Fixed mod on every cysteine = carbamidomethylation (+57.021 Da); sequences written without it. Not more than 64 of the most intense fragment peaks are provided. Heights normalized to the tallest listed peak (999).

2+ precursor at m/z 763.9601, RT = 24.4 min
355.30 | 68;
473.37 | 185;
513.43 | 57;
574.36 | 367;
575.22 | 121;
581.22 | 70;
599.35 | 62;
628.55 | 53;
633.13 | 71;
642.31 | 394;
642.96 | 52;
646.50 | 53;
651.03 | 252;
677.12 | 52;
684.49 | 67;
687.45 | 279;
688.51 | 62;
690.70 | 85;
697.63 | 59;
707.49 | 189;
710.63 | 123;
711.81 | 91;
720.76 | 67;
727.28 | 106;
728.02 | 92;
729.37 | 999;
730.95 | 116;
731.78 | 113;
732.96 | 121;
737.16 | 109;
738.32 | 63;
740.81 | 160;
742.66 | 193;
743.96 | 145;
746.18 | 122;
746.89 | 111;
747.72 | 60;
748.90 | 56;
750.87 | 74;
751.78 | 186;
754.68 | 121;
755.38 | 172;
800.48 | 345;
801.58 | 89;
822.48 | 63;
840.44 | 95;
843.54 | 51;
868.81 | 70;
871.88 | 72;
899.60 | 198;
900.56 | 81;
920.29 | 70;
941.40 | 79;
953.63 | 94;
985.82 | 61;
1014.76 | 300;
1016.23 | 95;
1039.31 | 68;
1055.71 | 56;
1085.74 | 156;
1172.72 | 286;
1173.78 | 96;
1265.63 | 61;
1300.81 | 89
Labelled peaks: 473.37 is y4; 574.36 is y5 +T; 687.45 is y6 +I; 800.48 is y7 +I; 899.60 is y8 +V; 1014.76 is y9 +D; 1085.74 is y10 +A; 1172.72 is y11 +S; 1300.81 is y12 +Q; 651.03 is y12²⁺; 707.49 is y13²⁺ +L; 355.30 is b3 +ILQ; 513.43 is b5 +SA; 727.28 is b7 +DV; 840.44 is b8 +I; 953.63 is b9 +I; 822.48 is b8-H2O; 575.22 is y5 13C; 688.51 is y6 13C; 801.58 is y7 13C; 900.56 is y8 13C; 1173.78 is y11 13C
Proposed peptide: ILQSADVIITPTKK
Probability: 0.99
Elemental formula: C69H123N17O21
Precursor error: -1.5 ppm
Intensity explained: 42%
Bonds covered: 10 of 13

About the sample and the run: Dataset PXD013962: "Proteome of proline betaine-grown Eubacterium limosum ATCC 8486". Sample organism: Eubacterium limosum. Recorded for this sample: strain: ATCC 8486; material: cells; medium: defined medium with 50 mM proline betaine; treatment: growth substrate proline betaine. Proteolytic enzyme: trypsin. The measurements were made on Orbitrap Fusion. Fragment m/z values are accurate only to about 0.5.